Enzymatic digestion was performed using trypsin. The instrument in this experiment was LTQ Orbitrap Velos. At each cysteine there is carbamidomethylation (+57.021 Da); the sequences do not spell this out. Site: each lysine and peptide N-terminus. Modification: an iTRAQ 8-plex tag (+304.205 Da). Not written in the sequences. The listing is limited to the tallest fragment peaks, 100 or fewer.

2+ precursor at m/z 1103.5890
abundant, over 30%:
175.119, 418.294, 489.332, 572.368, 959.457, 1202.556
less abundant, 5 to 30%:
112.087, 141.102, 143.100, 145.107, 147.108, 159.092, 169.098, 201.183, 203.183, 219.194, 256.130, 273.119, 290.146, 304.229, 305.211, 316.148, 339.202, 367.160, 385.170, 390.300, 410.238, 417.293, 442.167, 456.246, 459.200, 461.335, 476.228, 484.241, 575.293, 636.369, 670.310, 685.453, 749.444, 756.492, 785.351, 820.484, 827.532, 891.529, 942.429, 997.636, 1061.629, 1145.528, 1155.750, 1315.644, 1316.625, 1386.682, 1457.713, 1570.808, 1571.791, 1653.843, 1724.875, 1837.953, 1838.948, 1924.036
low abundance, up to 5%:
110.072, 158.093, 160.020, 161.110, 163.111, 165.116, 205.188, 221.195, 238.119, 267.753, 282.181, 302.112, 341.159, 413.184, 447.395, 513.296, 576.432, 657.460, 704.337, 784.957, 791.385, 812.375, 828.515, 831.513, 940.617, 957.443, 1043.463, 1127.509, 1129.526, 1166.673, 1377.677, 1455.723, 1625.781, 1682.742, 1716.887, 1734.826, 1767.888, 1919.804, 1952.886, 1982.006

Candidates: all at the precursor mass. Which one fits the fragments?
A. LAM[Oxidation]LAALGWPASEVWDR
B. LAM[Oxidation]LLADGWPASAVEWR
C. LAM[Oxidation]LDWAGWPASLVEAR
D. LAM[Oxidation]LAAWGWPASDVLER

Final answer: A, LAM[Oxidation]LAALGWPASEVWDR. For the b and y ions, the match counts are 19 for A, 7 for B, 7 for C and 11 for D.

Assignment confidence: 0.99
Assignments: y1+ (175.12), y2+ (290.15), y3+ (476.23), y4+ (575.29), y5+ (704.34), y8+ (959.46), y9+ (1145.53), y10+ (1202.56), y11+ (1315.64), y12+ (1386.68), y13+ (1457.71), y14+ (1570.81), b1+ (418.29), b2+ (489.33), b3+ (636.37), b4+ (749.44), b5+ (820.48), b6+ (891.53), b8+ (1061.63), y1-NH3+ (158.09), y2-NH3+ (273.12), y3-NH3+ (459.20), y8-NH3+ (942.43), y9-H2O+ (1127.51), y15-CH4SO+ (1653.84), y16-CH4SO+ (1724.88), b3-CH4SO+ (572.37), b4-CH4SO+ (685.45), b5-CH4SO+ (756.49), b6-CH4SO+ (827.53), b7-CH4SO+ (940.62), b8-CH4SO+ (997.64), a1+ (390.30), a2+ (461.34), int. PA-CO (141.10), int. PA (169.10), int. PAS-H2O (238.12), int. PAS (256.13), int. WD (302.11), int. SEV (316.15), int. GWP (341.16), int. PASE (385.17), int. PASEV (484.24), imm R-NH3 (112.09), imm W (159.09), tag ion (305.21)